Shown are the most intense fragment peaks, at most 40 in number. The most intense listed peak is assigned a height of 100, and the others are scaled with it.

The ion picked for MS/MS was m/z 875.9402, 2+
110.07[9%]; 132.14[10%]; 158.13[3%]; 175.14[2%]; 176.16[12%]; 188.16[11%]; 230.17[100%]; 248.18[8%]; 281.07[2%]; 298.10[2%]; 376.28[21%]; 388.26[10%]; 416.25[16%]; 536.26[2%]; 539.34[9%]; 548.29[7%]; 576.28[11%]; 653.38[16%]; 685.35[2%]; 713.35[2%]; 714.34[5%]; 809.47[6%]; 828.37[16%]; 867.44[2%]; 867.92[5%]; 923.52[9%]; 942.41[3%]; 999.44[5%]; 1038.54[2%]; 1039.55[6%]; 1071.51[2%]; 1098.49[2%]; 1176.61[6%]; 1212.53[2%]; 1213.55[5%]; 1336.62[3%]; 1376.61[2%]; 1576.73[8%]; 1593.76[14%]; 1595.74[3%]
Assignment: (tmt)-WC(cam)HDNGVNYK(tmt)
Conf.: high
Mods: a TMT 6/10/11-plex tag on the N-terminus, carbamidomethylation on C2 and a TMT 6/10/11-plex tag on K10; Elemental formula: C72[13C]8H117N19[15N]2O21S; Calculated monoisotopic mass: 1749.8663 Da; Error: -0.2 ppm; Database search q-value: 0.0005; Source protein: Fibronectin (FN1, P02751); Protein's organism: Homo sapiens; Order not fixed by the main ion series: none
Ions assigned:
110.07[9%] immonium H; 132.14[10%] unknown; 158.13[3%] unknown; 175.14[2%] unknown; 176.16[12%] unknown; 188.16[11%] unknown; 230.17[100%] intact tag; 248.18[8%] unknown; 281.07[2%] unknown; 298.10[2%] int(C(cam)H); 376.28[21%] y1; 388.26[10%] a1; 416.25[16%] b1; 536.26[2%] unknown; 539.34[9%] y2; 548.29[7%] a2; 576.28[11%] b2; 653.38[16%] y3; 685.35[2%] a3; 713.35[2%] b3; 714.34[5%] unknown; 809.47[6%] y5; 828.37[16%] b4; 867.44[2%] unknown; 867.92[5%] unknown; 923.52[9%] unknown; 942.41[3%] b5; 999.44[5%] b6; 1038.54[2%] y7; 1039.55[6%] unknown; 1071.51[2%] unknown; 1098.49[2%] b7; 1176.61[6%] unknown; 1212.53[2%] unknown; 1213.55[5%] unknown; 1336.62[3%] unknown; 1376.61[2%] unknown; 1576.73[8%] unknown; 1593.76[14%] unknown; 1595.74[3%] unknown

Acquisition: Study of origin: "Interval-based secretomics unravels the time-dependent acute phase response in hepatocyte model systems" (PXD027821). The sample derives from Homo sapiens. Sample details: material: secretome (cell culture supernatant). Digestion was done with trypsin. The mass spectrometer was Q Exactive.